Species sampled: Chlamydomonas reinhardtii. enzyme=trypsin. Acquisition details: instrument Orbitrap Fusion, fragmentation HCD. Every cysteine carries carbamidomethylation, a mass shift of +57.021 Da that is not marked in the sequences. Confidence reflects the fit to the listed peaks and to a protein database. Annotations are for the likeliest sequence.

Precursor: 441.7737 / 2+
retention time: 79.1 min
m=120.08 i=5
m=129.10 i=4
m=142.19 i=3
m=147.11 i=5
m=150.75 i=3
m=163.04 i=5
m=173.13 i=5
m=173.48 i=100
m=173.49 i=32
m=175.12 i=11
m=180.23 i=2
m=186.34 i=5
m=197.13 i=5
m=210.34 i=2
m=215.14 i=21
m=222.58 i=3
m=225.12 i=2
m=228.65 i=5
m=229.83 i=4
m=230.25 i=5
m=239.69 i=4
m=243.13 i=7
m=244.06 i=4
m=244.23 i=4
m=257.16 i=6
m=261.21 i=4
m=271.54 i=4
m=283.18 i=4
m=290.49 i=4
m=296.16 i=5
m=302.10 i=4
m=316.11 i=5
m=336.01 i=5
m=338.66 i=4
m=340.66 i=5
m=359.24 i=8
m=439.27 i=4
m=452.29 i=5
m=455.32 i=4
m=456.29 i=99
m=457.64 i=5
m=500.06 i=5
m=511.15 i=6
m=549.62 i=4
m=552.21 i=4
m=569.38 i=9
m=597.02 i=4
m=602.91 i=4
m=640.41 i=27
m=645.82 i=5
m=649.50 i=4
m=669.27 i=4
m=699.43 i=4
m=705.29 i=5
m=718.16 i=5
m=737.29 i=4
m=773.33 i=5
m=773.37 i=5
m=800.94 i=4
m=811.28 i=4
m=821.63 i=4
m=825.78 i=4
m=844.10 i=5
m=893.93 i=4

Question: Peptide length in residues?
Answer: Its length is 8 residues.

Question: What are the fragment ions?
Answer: 456.29 is y4, 640.41 is y6, 215.14 is a2, 175.12 is y1, 569.38 is y5, 359.24 is y3, 243.13 is b2, 228.65 is y4++, 296.16 is b3-H2O, 439.27 is y4-NH3, 225.12 is b2-H2O

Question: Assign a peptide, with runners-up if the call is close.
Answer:
1. ELALPLAR: 99%

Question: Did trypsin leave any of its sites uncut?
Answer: Zero.

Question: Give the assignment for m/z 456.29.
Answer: m/z 456.29 is identified as y4, representing the last 4 residues (PLAR), charge 1+.

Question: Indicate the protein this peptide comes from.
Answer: ARMET C-terminal domain-containing protein (CHLRE_13g570400v5, A0A2K3CZL8), residues 280 to 287.